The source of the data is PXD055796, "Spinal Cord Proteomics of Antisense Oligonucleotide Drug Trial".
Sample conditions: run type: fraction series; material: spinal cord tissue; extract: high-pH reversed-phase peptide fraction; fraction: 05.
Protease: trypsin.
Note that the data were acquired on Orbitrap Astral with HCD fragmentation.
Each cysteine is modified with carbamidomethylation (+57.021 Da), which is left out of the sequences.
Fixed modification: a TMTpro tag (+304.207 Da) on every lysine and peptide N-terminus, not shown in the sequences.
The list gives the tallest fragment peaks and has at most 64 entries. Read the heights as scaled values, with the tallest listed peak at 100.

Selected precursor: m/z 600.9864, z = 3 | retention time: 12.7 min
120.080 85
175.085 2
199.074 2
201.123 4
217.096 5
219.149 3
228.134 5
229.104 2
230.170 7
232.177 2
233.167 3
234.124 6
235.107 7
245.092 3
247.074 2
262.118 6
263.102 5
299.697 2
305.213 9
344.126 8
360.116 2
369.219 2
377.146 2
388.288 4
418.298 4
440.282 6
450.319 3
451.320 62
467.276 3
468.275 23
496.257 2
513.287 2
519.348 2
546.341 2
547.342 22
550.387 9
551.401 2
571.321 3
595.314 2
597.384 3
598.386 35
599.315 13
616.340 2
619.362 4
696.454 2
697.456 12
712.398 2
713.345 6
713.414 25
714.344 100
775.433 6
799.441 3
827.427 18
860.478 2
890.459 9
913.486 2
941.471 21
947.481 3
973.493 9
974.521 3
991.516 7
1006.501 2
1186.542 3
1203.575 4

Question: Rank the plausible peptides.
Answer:
  YMDINFDFK, firm

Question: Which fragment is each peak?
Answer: 451.32 is y(1) +K | 598.39 is y(2) +F | 299.70 is y(2)^2 | 713.41 is y(3) +D | 860.48 is y(4) +F | 974.52 is y(5) +N | 468.28 is b(1) +Y | 599.32 is b(2) +M | 714.34 is b(3) +D | 827.43 is b(4) +I | 941.47 is b(5) +N | 1203.58 is b(7) +FD | 1186.54 is b(7)-NH3 | 440.28 is a(1) | 571.32 is a(2) | 595.31 is prec-NH3^3 | 228.13 is internal IN | 234.12 is internal NF-CO | 235.11 is internal FD-CO | 247.07 is internal MD | 262.12 is internal NF | 263.10 is internal FD | 377.15 is internal NFD | 120.08 is immonium F | 305.21 is tag ion

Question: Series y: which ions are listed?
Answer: y1, y2, y3, y4 and y5.

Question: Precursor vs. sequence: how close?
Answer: The error is -2.2 ppm relative to the theoretical m/z of 600.9877.

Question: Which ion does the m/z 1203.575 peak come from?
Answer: The signal at m/z 1203.575 corresponds to b(7), namely the first 7 residues (YMDINFD), charge 1+.

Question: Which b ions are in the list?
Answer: b1, b2, b3, b4, b5 and b7.